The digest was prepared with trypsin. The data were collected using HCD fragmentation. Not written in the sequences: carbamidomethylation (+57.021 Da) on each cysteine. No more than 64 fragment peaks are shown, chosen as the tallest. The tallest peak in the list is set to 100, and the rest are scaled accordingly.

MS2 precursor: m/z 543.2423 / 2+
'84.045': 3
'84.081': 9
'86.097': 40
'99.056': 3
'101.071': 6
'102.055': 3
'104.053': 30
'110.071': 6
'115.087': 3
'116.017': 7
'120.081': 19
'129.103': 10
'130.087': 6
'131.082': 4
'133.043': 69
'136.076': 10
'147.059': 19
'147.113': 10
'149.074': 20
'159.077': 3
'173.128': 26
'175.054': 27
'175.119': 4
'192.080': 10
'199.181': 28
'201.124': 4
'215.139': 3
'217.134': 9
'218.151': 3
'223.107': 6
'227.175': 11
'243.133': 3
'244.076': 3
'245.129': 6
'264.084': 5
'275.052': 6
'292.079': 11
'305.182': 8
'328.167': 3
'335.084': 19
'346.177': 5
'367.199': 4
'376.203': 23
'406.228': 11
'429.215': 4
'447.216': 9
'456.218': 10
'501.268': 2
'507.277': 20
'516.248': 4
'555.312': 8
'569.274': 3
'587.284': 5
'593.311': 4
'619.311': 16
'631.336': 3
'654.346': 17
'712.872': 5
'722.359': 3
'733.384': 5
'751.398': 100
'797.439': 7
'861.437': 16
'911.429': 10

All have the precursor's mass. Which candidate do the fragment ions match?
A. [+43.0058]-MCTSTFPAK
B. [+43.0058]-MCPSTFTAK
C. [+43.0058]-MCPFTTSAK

Answer: C, [+43.0058]-MCPFTTSAK. Matched b and y ions: 8 for A, 9 for B and 12 for C.

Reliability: 99%
Annotated peaks: 84.081 (imm. K-NH3); 104.053 (imm. M); 120.081 (imm. F); 129.103 (y1-H2O); 130.087 (y1-NH3); 131.082 (int. SA-CO); 133.043 (imm. C(cam)); 147.059 (a1); 147.113 (y1); 159.077 (int. SA); 175.054 (b1); 201.124 (y2-NH3); 217.134 (int. PF-CO); 218.151 (y2); 245.129 (int. PF); 305.182 (y3); 328.167 (int. PFT-H2O); 335.084 (b2); 346.177 (int. PFT); 367.199 (y7-H2O^2); 376.203 (y7^2); 406.228 (y4); 447.216 (y8-H2O^2); 456.218 (y8^2); 507.277 (y5); 654.346 (y6); 733.384 (y7-H2O); 751.398 (y7); 911.429 (y8)